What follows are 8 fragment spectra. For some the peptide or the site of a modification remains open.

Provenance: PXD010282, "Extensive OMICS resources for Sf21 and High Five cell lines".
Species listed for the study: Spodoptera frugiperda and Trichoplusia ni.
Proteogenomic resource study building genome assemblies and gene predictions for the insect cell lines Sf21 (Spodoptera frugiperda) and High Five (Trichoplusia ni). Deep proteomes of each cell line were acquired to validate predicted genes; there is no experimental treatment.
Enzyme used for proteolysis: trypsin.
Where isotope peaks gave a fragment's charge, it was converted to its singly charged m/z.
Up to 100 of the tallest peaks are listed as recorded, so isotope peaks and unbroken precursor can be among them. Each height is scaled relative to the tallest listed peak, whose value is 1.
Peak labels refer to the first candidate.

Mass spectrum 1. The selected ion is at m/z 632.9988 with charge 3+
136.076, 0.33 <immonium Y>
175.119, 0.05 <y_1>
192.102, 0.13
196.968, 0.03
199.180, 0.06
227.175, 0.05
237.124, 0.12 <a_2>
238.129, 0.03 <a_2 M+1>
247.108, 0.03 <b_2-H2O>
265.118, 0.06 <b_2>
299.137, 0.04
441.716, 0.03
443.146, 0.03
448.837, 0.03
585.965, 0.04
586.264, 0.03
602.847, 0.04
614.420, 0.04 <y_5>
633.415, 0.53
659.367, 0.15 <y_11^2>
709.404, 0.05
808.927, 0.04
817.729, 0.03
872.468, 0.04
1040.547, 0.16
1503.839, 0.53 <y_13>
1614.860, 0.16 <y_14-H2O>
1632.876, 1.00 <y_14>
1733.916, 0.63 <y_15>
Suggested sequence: YTESVNAFLEEAIVRR, probability 90%
Elemental formula: C84H133N23O27
Precursor error: +0.2 ppm
Share of listed intensity explained: 70%

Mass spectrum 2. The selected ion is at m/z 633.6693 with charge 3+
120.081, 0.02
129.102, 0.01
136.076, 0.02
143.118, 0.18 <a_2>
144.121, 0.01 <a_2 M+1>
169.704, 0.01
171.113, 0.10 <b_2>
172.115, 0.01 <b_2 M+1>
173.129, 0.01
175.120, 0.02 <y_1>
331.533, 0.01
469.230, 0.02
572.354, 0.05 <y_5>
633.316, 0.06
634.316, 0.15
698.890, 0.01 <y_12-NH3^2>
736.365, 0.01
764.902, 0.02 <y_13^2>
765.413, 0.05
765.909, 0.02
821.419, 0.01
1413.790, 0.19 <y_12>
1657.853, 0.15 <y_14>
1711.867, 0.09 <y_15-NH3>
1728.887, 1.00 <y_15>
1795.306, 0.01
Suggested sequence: AVAEDLRDLTNENGLLR, probability 90%
Elemental formula: C79H135N25O29
Precursor error: +0.2 ppm
Share of listed intensity explained: 82%
Species: Trichoplusia ni

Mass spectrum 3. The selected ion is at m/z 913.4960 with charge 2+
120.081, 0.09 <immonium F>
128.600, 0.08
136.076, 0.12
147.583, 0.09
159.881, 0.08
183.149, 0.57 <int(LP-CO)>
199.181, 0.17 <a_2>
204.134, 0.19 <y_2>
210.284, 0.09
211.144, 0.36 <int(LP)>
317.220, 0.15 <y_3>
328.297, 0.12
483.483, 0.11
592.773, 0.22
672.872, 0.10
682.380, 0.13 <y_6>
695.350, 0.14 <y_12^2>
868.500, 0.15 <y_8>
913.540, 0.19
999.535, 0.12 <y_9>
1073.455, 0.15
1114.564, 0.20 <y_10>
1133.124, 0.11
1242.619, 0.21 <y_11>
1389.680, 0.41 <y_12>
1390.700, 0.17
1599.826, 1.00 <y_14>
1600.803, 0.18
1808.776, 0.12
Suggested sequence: ILPLFQDMSVHEVLGK, probability 99%
Elemental formula: C84H136N20O23S
Precursor error: -1.8 ppm
Share of listed intensity explained: 67%

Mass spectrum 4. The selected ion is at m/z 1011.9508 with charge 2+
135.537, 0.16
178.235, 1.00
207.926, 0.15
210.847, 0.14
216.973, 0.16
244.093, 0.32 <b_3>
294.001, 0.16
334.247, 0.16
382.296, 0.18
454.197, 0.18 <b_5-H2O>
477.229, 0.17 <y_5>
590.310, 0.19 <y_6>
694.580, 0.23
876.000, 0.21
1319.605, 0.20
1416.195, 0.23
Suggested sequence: DGALDAVEDWM(ox)DVLSGGEK, probability 60%

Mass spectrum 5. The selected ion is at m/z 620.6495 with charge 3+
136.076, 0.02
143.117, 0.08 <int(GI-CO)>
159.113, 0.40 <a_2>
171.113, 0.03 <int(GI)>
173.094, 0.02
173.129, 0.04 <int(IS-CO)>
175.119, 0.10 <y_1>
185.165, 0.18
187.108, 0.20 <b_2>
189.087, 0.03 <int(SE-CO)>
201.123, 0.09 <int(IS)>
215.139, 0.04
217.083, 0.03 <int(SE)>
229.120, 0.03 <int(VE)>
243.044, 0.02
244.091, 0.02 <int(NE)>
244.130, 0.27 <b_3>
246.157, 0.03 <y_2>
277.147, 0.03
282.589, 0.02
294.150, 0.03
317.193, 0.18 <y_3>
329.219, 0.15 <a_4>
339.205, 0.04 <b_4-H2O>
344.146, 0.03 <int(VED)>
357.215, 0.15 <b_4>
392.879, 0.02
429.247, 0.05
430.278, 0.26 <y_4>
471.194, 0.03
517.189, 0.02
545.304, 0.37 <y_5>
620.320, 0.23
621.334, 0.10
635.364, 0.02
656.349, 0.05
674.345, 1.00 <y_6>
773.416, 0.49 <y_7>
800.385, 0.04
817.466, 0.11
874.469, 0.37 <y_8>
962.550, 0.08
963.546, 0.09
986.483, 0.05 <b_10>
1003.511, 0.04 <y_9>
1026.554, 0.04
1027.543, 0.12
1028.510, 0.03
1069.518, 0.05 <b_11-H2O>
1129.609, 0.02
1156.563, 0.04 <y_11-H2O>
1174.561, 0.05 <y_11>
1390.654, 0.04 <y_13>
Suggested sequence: SVGIISEGNETVEDIAAR, probability 99%
Elemental formula: C77H130N22O31
Precursor error: -0.3 ppm
Share of listed intensity explained: 77%

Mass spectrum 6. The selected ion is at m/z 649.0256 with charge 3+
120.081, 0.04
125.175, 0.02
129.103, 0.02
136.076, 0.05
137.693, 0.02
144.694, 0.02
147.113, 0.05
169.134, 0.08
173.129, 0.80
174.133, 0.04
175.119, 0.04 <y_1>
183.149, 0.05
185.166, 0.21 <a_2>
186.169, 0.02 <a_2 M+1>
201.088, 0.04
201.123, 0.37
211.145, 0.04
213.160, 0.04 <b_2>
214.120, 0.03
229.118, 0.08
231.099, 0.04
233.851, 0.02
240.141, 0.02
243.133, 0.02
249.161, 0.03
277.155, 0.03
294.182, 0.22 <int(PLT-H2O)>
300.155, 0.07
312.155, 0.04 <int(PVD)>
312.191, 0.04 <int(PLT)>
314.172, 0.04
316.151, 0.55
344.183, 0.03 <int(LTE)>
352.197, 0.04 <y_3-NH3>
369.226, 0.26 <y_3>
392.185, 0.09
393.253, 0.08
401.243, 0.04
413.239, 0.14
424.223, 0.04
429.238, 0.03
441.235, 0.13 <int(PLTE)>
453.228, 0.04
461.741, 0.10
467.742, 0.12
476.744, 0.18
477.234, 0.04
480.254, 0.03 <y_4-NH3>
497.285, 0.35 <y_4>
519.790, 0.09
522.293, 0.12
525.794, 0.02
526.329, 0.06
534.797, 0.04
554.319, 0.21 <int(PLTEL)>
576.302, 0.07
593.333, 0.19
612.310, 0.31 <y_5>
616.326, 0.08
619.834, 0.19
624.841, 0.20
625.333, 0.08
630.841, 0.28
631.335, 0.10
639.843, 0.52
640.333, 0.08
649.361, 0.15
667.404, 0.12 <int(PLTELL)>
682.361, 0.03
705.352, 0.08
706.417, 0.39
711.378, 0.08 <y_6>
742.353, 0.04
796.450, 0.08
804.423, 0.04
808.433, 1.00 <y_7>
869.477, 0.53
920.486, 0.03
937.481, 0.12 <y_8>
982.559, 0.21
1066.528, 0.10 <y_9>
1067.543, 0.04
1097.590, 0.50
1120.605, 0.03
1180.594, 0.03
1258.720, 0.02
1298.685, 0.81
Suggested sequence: VLPLTELLEEPVDQPPR, probability 99%
Elemental formula: C88H145N21O28
Precursor error: -0.9 ppm
Share of listed intensity explained: 28%

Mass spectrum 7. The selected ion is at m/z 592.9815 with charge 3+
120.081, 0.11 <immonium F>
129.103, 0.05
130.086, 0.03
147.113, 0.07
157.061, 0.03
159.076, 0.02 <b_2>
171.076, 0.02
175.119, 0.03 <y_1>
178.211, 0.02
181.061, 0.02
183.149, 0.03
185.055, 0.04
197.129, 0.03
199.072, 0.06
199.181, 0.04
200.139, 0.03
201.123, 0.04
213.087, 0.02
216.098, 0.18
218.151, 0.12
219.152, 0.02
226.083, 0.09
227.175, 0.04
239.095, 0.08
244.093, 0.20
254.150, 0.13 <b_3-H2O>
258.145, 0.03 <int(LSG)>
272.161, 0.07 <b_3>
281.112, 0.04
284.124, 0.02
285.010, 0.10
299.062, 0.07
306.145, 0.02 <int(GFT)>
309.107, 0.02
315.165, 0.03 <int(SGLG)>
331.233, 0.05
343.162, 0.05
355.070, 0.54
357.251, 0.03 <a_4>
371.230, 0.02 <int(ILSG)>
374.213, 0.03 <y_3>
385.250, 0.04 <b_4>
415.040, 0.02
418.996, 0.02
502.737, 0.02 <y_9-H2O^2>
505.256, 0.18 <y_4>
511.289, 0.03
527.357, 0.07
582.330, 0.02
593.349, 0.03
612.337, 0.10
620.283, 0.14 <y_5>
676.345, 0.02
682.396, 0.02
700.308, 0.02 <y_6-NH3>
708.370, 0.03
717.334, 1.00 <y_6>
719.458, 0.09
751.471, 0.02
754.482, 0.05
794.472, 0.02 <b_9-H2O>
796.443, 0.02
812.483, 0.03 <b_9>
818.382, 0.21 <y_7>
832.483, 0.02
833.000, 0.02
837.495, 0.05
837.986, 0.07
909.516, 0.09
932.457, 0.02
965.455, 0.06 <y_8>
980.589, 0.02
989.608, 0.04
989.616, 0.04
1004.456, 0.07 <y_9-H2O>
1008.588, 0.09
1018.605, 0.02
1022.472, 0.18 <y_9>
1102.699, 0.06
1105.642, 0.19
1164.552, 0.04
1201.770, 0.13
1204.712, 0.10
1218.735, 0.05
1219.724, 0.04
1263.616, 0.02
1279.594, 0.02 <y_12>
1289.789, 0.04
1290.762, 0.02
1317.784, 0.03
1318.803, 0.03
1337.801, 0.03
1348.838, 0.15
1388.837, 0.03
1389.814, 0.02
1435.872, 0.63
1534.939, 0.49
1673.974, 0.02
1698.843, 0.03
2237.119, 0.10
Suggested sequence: ASIILSGLGFTPDMQAR, probability 99%
Elemental formula: C78H129N21O24S
Precursor error: -0.8 ppm
Share of listed intensity explained: 32%
Species: Trichoplusia ni

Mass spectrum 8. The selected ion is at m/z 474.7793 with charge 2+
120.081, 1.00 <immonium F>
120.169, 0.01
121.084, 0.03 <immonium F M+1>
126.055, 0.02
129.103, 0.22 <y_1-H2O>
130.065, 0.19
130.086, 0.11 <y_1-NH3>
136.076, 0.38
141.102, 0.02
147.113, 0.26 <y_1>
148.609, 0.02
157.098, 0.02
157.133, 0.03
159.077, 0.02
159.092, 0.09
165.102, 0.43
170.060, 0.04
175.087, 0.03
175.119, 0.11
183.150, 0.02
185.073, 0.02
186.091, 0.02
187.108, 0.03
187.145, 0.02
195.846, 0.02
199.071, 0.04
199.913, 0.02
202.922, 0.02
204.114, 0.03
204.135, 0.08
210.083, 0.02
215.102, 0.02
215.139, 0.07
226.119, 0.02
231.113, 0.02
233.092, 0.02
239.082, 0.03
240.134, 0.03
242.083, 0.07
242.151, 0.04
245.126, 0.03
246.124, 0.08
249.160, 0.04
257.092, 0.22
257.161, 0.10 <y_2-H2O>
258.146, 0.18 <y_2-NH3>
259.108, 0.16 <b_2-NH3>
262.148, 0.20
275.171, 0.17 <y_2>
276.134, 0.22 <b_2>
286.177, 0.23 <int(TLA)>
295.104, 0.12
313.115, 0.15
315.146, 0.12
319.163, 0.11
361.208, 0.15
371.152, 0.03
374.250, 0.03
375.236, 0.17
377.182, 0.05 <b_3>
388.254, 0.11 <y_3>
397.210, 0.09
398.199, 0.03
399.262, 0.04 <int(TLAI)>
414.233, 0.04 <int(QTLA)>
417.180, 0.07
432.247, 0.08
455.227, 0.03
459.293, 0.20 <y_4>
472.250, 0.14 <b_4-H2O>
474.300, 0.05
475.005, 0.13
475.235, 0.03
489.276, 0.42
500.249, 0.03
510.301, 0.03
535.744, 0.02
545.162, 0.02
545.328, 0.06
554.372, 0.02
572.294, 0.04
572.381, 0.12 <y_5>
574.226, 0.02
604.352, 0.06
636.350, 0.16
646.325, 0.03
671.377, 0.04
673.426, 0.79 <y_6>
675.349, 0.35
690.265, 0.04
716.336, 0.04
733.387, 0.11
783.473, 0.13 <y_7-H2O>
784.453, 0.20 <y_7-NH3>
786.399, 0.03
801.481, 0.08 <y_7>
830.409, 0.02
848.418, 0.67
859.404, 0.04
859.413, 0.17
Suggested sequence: FQTLAIQK, probability 99%
Elemental formula: C44H73N11O12
Precursor error: +0.0 ppm
Share of listed intensity explained: 42%